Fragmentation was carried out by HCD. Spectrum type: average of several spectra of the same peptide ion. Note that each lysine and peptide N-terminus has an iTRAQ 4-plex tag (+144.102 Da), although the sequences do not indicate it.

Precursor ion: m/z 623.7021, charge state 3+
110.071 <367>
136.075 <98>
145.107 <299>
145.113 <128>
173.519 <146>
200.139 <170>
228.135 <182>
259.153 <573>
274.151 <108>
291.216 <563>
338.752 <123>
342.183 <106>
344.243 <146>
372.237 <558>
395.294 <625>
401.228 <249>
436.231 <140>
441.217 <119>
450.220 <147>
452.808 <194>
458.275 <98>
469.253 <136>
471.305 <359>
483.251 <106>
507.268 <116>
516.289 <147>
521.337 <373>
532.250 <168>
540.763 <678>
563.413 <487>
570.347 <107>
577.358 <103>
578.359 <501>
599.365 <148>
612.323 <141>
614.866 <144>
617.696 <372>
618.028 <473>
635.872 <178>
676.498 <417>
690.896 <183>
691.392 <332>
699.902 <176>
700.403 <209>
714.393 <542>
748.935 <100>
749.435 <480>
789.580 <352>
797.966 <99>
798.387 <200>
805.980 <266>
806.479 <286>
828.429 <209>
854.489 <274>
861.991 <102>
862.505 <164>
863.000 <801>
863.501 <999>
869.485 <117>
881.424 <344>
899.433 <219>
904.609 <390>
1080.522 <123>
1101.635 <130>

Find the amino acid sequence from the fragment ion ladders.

The neutral mass is 1868.084 Da for the 3+ precursor at m/z 623.7021.

y ladder from the C-terminus, baseline water + proton = 19.018:
y1 291.216: +272.198 = K(+144.10)
y2 563.413: +272.197 = K(+144.10)
y3 676.498: +113.085 = L/I
y4 789.580: +113.082 = L/I
y5 904.609: +115.029 = D
From the last y ion to the whole peptide (MH+): 964.48 = an open gap

The b ladder begins at 1.007 (a proton) and is read from the N-terminus:
b1 259.153: +258.146 = N with the terminal +144.10
b2 372.237: +113.084 = L/I
b3 471.305: +99.068 = V
b4 599.365: +128.060 = Q
b5 714.393: +115.028 = D
b6 828.429: +114.036 = N
b8 1080.522: +252.093 = a gap, perhaps D + H

Between the cleavages of b 828.429 and y 904.609, by the precursor mass: 137.06 = H

Spectrum assigned to NIVQDNHDIIKK (calc. 1868.085 Da). These steps cannot tell L from I.

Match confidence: firm
Fragment annotation: immonium H 110.071; tag ion 145.107; int. VQ-CO 200.139; int. VQ 228.135; b_1 259.153; y_1 291.216; y_3²⁺ 338.752; a_2 344.243; b_2 372.237; y_4²⁺ 395.294; y_5²⁺ 452.808; b_3 471.305; b_7²⁺ 483.251; y_6²⁺ 521.337; b_8-NH3²⁺ 532.250; b_8²⁺ 540.763; y_2 563.413; y_7²⁺ 578.359; b_4 599.365; parent-H2O³⁺ 617.696; parent-NH3³⁺ 618.028; y_8²⁺ 635.872; y_3 676.498; y_9-H2O²⁺ 690.896; y_9-NH3²⁺ 691.392; y_9²⁺ 699.902; y_9²⁺ iso1 700.403; b_5 714.393; y_10²⁺ 749.435; y_4 789.580; y_11²⁺ 805.980; y_11²⁺ iso1 806.479; b_6 828.429; y_5 904.609; b_8 1080.522